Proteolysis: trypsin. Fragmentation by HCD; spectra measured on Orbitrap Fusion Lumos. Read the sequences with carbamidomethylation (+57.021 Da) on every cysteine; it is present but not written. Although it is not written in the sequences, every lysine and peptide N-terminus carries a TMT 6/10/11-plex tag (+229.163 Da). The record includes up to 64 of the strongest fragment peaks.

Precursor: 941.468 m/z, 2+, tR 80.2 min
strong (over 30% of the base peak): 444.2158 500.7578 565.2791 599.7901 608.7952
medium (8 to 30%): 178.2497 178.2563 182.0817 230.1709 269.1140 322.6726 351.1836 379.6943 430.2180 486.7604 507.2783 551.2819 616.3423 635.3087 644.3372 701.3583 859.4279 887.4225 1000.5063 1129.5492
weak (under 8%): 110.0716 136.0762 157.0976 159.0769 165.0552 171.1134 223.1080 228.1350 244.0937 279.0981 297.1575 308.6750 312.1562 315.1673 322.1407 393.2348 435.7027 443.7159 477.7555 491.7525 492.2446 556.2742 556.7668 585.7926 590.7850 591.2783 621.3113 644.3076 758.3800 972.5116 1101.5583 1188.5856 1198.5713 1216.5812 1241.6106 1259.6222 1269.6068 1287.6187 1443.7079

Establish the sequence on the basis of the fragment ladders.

Precursor record: m/z 941.468 | charge 2+ | neutral mass 1880.921 Da.

b series (read from the N-terminus; start 1.007, a proton):
b1 393.2348: +392.2275 = Y with the terminal +229.16
b2 507.2783: +114.0435 = N
b3 644.3372: +137.0589 = H
b4 701.3583: +57.0211 = G
b5 758.3800: +57.0217 = G
b6 887.4225: +129.0425 = E
b7 1000.5063: +113.0838 = L/I
b8 1129.5492: +129.0429 = E
b9 1216.5812: +87.0320 = S
b10 1287.6187: +71.0375 = A
b? 1443.7079: +156.0892 = a gap (could be R, or G + V, in either order)
From: last b ion; to: whole peptide (MH+ - H2O); difference: 420.21 = a gap of unknown composition

What the steps support is YNHGGELESA(156.0892 Da)(420.21 Da); they leave the rest open. Read L as L or I.

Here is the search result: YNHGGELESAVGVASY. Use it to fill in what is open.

The gap of 156.0892 is VG, calculated 156.090.
The gap of 420.21 is VASY, calculated 420.201.
Total: 1880.911 Da calculated, 1880.921 Da from the precursor.

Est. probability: 99%
Matched peaks: 110.07 is imm(H), 136.08 is imm(Y), 157.10 is internal VG, 159.08 is internal SA, 171.11 is internal AV, 182.08 is y1, 228.14 is internal AVG, 230.17 is cleaved tag, 244.09 is internal GGE, 269.11 is y2, 315.17 is internal SAVG, 322.14 is y3-18, 393.23 is b1, 507.28 is b2, 556.27 is b8-18^2+, 556.77 is b8-17^2+, 565.28 is b8^2+, 599.79 is b9-18^2+, 608.80 is b9^2+, 616.34 is a3, 635.31 is b10-18^2+, 644.31 is b10^2+, 644.34 is b3, 701.36 is b4, 758.38 is b5, 859.43 is a6, 887.42 is b6, 972.51 is a7, 1000.51 is b7, 1101.56 is a8, 1129.55 is b8, 1188.59 is a9, 1198.57 is b9-18, 1216.58 is b9, 1259.62 is a10, 1269.61 is b10-18, 1287.62 is b10, 1443.71 is b12